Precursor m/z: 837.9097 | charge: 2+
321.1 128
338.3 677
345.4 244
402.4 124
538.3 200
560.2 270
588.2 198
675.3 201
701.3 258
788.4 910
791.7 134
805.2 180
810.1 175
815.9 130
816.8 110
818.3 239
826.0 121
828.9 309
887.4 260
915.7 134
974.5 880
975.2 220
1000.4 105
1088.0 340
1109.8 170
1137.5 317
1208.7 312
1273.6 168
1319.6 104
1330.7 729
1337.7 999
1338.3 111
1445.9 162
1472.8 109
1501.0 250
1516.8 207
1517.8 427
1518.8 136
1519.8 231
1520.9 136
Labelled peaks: y2 = 338.3; y4 = 538.3; y5 = 701.3; y6 = 887.4; y7 = 1000.4; y9 = 1273.6; y10 = 1330.7; b1 = 345.4; b2 = 402.4; b3 = 588.2; b4 = 675.3; b5 = 788.4; b6 = 974.5; b7 = 1137.5; b8 = 1208.7; b9 = 1337.7; y2-NH3 = 321.1; b9-H2O = 1319.6; a3 = 560.2; a10 = 1472.8; precursor-H2O++ = 828.9
Top hit: (tmt)-DGWSLWYAEYR (99%)
Elemental formula: C77[13C]4H108N17[15N]O21; Calculated mass: 1673.8041 Da; Measured neutral mass: 1673.805 Da; Order not fixed by the main ion series: Y10-R11

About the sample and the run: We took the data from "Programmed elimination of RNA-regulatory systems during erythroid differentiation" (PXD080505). Organisms in this study: Homo sapiens and Mus musculus. Recorded for this sample: material: sorted blood reticulocytes; method: TMT multiplexed, SPS-MS3 with FAIMS; fraction: BPRP fraction 10. Cleaved with trypsin. Fragmentation type: CID. Fragment m/z values are accurate only to about 0.5.